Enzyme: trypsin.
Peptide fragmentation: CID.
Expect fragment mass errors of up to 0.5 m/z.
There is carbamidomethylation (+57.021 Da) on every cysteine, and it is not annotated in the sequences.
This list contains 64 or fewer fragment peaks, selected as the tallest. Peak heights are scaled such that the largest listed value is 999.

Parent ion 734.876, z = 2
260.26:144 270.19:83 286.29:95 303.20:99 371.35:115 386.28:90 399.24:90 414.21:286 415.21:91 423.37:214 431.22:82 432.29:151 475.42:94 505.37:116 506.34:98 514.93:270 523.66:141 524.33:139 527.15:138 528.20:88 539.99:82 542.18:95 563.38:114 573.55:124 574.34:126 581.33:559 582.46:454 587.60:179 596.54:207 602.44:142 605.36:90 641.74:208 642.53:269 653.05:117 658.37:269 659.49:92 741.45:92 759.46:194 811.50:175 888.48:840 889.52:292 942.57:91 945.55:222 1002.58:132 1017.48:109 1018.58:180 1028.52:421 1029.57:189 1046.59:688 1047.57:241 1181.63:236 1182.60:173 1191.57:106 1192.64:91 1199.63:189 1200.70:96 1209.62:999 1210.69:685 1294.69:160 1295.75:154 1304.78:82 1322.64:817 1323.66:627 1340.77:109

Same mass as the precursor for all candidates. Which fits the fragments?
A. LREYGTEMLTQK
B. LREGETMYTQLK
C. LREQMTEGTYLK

C

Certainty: high, 99%
Fragment ions: y2 at 260.26; y3 at 423.37; y4 at 524.33; y5 at 581.33; y7 at 811.50; y8 at 942.57; y10 at 1199.63; b2 at 270.19; b3 at 399.24; b5 at 658.37; b6 at 759.46; b7 at 888.48; b8 at 945.55; b9 at 1046.59; b10 at 1209.62; b11 at 1322.64; y5-H2O at 563.38; b6-H2O at 741.45; b9-H2O at 1028.52; b10-H2O at 1191.57; b11-H2O at 1304.78; a3 at 371.35; a9 at 1018.58; a11 at 1294.69; y10-H2O or a10 at 1181.63; b5 13C at 659.49; b7 13C at 889.52; b9 13C at 1047.57; y10 13C at 1200.70; b10 13C at 1210.69; b11 13C at 1323.66